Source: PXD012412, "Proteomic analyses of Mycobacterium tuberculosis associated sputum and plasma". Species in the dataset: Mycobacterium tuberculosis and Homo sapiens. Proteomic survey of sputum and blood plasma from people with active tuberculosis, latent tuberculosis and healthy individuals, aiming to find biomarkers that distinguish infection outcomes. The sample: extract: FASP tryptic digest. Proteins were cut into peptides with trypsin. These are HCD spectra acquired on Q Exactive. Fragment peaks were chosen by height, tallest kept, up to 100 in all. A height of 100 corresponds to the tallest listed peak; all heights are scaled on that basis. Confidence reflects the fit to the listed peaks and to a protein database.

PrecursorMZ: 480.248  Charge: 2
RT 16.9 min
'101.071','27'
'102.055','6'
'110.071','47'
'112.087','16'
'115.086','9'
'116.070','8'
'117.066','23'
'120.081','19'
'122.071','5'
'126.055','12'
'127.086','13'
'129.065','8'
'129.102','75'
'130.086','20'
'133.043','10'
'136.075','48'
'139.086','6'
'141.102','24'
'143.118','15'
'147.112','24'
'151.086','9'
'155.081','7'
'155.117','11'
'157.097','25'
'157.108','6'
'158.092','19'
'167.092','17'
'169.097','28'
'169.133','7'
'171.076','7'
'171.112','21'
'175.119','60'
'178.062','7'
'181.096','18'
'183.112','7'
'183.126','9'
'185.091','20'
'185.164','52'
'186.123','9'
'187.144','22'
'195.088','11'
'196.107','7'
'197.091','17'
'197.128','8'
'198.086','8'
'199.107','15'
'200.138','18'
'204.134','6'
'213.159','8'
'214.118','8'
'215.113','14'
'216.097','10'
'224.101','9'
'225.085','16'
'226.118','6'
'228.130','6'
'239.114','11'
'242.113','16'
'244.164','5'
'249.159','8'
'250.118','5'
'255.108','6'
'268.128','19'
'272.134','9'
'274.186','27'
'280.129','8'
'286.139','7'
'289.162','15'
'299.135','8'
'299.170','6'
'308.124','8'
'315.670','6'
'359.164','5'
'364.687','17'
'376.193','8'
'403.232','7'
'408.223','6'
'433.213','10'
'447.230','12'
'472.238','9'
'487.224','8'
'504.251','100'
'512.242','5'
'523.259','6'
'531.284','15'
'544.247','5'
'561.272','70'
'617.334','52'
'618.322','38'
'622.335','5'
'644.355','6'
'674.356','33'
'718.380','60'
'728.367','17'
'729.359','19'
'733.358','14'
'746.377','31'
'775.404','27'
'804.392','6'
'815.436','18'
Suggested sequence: LNDLSGAGGR
Probability correct: 98%
Modifications: none; Calculated mass: 958.4832 Da; Protein match: Voltage-dependent T-type calcium channel subunit alpha-1G (CACNA1G, O43497); Organism: Homo sapiens; Precursor neutral mass: 958.481 Da; Stretches of unproven order: L1-N2, S5-A7
Fragment assignments: Imm-R-NH3 at 112.087, y1-H2O at 157.108, y1-NH3 at 158.092, y1 at 175.119, a2 at 200.138, y2-NH3 at 215.113, b2 at 228.130, y3-NH3 at 272.134, y3 at 289.162, y6-NH3 at 487.224, y6 at 504.251, y7 at 617.334